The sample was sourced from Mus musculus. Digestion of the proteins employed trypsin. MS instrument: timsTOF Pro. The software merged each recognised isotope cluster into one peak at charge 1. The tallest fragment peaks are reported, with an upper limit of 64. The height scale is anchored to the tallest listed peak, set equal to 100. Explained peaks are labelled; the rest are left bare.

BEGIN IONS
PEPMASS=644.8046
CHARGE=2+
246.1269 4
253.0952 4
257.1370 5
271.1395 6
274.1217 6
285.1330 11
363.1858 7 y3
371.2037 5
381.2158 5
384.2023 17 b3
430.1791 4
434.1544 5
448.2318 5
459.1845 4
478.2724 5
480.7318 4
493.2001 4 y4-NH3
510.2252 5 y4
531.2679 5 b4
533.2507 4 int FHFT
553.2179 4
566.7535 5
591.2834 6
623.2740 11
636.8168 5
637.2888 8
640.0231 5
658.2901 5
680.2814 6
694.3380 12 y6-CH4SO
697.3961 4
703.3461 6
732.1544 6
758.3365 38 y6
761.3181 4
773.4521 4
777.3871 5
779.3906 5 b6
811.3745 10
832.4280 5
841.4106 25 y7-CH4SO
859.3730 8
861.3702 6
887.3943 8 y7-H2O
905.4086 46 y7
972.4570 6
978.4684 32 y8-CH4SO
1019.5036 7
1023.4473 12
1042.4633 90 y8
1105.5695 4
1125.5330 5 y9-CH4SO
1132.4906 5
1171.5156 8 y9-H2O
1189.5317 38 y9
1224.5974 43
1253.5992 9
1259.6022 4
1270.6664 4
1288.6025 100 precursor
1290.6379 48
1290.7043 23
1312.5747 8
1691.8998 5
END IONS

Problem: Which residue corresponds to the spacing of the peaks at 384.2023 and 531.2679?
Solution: Here the gap is 147.0656, a match for phenylalanine (F) with its residue mass of 147.0684.

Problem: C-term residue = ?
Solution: Lysine [K].

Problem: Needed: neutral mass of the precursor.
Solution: It comes to 1287.595 Da, via (m/z − 1.00728) × 2.

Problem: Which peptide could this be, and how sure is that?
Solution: VFHFTFM[Oxidation]SEK (prob. 99%)

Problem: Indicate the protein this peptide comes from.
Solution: Acyl-coenzyme A thioesterase 9, mitochondrial (Acot9, Q9R0X4), residues 390 to 399; the same sequence is also encoded elsewhere (other genes: 1).